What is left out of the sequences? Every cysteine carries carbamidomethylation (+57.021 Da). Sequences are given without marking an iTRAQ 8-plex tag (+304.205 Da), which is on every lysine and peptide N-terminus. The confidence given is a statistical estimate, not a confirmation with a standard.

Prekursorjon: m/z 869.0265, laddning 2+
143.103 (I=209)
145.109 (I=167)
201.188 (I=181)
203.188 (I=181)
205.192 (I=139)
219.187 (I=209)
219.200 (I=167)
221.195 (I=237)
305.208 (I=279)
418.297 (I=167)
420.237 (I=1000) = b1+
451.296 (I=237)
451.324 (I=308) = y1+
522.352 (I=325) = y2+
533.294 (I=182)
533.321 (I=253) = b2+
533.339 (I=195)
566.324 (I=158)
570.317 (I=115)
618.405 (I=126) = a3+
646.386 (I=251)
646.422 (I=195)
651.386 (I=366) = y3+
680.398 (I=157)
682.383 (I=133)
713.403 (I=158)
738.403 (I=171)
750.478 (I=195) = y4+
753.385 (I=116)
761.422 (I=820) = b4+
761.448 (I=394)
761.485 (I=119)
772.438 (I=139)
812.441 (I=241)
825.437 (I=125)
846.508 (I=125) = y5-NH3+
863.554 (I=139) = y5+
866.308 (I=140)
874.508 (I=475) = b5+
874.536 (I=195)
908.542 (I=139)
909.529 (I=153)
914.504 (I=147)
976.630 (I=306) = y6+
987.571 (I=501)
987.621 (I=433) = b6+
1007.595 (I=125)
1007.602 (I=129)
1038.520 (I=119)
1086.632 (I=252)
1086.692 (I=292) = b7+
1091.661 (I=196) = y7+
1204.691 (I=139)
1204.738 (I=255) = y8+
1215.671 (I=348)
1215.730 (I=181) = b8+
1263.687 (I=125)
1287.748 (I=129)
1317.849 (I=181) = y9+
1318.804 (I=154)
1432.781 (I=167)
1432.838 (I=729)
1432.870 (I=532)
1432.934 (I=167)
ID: DLLDLLVEAK [near certain]
Modifications: only the fixed ones; Molecular formula: C65[13C]14H137N17[15N]2O23; Share of listed intensity explained: 39%; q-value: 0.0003; Neutral mass: 1736.038 Da; Stretches of unproven order: none

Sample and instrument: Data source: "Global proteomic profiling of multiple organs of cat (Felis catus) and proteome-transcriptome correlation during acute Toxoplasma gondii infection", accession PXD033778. The origin of the sample is Felis catus. The sample: time: 7 days post-infection. Enzyme used for proteolysis: trypsin. MS used: TripleTOF 5600.